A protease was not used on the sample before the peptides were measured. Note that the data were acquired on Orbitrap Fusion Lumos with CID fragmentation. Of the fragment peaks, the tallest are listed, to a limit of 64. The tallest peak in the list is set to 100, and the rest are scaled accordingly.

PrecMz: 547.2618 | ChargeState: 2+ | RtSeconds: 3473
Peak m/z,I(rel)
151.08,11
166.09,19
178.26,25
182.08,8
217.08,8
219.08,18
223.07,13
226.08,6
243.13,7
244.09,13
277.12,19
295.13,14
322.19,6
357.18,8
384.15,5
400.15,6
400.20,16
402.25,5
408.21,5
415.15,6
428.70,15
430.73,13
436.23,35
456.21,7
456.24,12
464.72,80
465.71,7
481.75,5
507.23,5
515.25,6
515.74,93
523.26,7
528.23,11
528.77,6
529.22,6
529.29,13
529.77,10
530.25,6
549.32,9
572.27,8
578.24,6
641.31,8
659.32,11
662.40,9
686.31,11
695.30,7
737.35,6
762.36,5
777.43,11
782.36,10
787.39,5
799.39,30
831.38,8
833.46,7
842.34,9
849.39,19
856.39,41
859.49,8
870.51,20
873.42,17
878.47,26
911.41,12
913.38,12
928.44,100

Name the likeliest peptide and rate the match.
QEVTNNLEF
Reliability: very strong
Close rivals: nothing close

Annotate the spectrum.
{"y1": 166.09, "y2-H2O": 277.12, "y2": 295.13, "b3": 357.18, "y3": 408.21, "b5": 572.27, "b6": 686.31, "y6": 737.35, "b7-NH3": 782.36, "b7": 799.39, "b8-NH3": 911.41, "b8": 928.44}
Looks chimeric with: SETDLLNRF, charge 2, m/z 547.78; its peaks: b2 217.08, y2 322.19, y3 436.23, y4 549.32, b6 659.32, y5 662.40, y6 777.43, y7 878.47